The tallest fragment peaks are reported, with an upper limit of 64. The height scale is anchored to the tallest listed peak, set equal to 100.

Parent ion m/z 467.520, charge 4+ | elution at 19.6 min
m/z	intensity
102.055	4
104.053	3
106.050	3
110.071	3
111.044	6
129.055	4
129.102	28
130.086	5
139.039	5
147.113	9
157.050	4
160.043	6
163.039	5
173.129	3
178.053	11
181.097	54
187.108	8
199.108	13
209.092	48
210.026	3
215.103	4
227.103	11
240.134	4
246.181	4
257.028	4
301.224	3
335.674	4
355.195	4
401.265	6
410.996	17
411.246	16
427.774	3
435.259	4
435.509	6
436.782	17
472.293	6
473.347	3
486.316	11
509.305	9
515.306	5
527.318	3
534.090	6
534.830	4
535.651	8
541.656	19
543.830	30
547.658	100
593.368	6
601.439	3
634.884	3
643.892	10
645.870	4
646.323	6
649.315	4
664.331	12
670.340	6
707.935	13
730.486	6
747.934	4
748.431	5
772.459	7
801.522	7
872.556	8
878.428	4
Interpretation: EPPEKTVDVAAEKKVVK
Estimated probability: 99%
Modifications: none
Calculated mass: 1866.0462 Da
Protein's organism: Homo sapiens
Fragment annotation: 147.113 y(1) | 246.181 y(2) | 173.129 y(3) 2+ | 473.347 y(4) | 601.439 y(5) | 301.224 y(5) 2+ | 730.486 y(6) | 801.522 y(7) | 401.265 y(7) 2+ | 872.556 y(8) | 436.782 y(8) 2+ | 486.316 y(9) 2+ | 543.830 y(10) 2+ | 593.368 y(11) 2+ | 643.892 y(12) 2+ | 707.935 y(13) 2+ | 472.293 y(13) 3+ | 772.459 y(14) 2+ | 515.306 y(14) 3+ | 547.658 y(15) 3+ | 410.996 y(15) 4+ | 435.259 y(16) 4+ | 227.103 b(2) | 129.102 y(1)-H2O | 130.086 y(1)-NH3 | 427.774 y(8)-H2O 2+ | 534.830 y(10)-H2O 2+ | 634.884 y(12)-H2O 2+ | 209.092 b(2)-H2O | 664.331 b(6)-H2O | 878.428 b(8)-H2O | 102.055 a(1) | 199.108 a(2) | 187.108 int VD-CO | 215.103 int VD | 355.195 int PEK | 670.340 int PEKTVD | 411.246 y(15) 4+ 13C | 435.509 y(16) 4+ 13C

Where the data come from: The sample derives from Homo sapiens. Experimental condition: genotype: CPE knockout. Digestion protocol: none (no protease). The mass spectrometer used for acquisition was Orbitrap Exploris 480.